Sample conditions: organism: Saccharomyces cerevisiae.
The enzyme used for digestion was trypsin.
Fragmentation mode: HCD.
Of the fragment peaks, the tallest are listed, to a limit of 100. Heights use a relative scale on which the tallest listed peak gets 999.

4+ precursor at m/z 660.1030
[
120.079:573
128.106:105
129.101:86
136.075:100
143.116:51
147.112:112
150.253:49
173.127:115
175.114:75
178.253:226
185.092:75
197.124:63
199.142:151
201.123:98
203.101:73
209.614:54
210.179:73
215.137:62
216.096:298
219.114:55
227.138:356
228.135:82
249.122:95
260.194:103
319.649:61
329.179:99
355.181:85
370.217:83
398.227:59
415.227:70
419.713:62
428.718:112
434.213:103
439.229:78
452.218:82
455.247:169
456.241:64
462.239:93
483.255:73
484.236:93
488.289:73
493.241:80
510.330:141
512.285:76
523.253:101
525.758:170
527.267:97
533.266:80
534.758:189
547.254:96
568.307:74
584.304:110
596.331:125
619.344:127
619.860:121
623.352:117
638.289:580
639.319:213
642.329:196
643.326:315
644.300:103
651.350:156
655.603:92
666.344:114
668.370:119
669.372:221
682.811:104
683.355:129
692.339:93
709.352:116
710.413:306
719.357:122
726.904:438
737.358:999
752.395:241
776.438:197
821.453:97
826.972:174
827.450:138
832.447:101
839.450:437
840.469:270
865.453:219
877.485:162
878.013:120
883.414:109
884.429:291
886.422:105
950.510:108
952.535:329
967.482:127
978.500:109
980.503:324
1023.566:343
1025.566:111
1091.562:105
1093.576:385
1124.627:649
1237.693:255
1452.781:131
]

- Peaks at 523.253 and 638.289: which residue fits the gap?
  Observed difference: 115.036. Matching residue: aspartate (D). Residue mass: 115.027.

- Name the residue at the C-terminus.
  Residue: lysine (K).

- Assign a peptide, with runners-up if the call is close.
  AAAHTADVFTTVSQITALEAEHLLK
Posterior probability: 99%

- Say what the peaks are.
  immonium F: 120.079
y1-H2O: 129.101
y1: 147.112
internal TV-CO: 173.127
internal TT-H2O: 185.092
internal TV: 201.123
internal TT: 203.101
internal IT: 215.137
internal SQ: 216.096
internal FT: 249.122
y2: 260.194
b7++: 319.649
internal SQI: 329.179
b5-H2O: 434.213
b5: 452.218
b10-H2O++: 484.236
b10++: 493.241
y4: 510.330
y9++: 512.285
b6: 523.253
b11-H2O++: 534.758
b12-H2O++: 584.304
y11++: 619.344
b7: 638.289
parent-H2O++++: 655.603
b14-NH3++: 692.339
y6: 710.413
b8-H2O: 719.357
y13++: 726.904
b8: 737.358
y14++: 776.438
y7-H2O: 821.453
y15++: 826.972
y23+++: 832.447
y7: 839.450
y16++: 877.485
b9: 884.429
y8: 952.535
b10-H2O: 967.482
y9: 1023.566
y20++: 1093.576
y10: 1124.627
y11: 1237.693
y13: 1452.781

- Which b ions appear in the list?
  b5, b6, b7, b8, b9 and b10.

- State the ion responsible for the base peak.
  Peak m/z 737.358 -> b8: the first 8 residues (AAAHTADV), charge 1+.

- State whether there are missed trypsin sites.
  No, none.